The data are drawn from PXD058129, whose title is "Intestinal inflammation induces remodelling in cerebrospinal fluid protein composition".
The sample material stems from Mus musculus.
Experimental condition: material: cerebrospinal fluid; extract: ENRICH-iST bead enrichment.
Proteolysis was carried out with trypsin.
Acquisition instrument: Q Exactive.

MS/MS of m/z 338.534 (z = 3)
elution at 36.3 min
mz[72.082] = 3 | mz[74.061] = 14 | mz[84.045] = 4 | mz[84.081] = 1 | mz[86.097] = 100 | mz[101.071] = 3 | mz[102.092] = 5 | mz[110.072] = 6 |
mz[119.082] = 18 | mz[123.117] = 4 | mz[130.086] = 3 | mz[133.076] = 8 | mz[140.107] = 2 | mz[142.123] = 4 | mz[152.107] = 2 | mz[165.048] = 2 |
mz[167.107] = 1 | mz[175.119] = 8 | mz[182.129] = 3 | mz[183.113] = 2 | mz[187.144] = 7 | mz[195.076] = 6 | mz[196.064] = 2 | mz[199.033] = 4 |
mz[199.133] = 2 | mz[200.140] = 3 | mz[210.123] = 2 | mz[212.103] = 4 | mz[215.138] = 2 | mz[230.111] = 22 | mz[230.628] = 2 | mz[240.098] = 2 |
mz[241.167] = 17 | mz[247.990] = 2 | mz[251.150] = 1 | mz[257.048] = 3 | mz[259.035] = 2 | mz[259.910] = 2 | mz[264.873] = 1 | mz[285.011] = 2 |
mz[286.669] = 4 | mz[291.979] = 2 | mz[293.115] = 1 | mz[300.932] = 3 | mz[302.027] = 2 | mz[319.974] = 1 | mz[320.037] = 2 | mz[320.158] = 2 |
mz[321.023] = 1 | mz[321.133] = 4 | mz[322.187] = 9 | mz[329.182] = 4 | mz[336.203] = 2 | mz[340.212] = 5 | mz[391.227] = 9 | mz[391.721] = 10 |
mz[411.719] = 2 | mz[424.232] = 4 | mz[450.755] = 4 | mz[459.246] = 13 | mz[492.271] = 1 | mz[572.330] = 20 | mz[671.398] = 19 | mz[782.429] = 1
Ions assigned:
mz,ion
175.119,y(1)
322.187,y(2)
459.246,y(3)
572.330,y(4)
286.669,y(4)^2+
671.398,y(5)
336.203,y(5)^2+
450.755,y(7)^2+
215.138,b(2)
782.429,y(6)-NH3
391.721,y(6)-NH3^2+
187.144,a(2)
212.103,internal TQ-H2O
230.111,internal TQ
251.150,internal LH
329.182,internal TQV
72.082,immonium V
74.061,immonium T
84.045,immonium Q-NH3
86.097,immonium L/I
101.071,immonium Q
110.072,immonium H
Plausible peptides:
#1 ITQVLHFR - firm, 99%
Modified residues: none; Elemental formula: C47H76N14O11; Calculated mass: 1012.5818 Da; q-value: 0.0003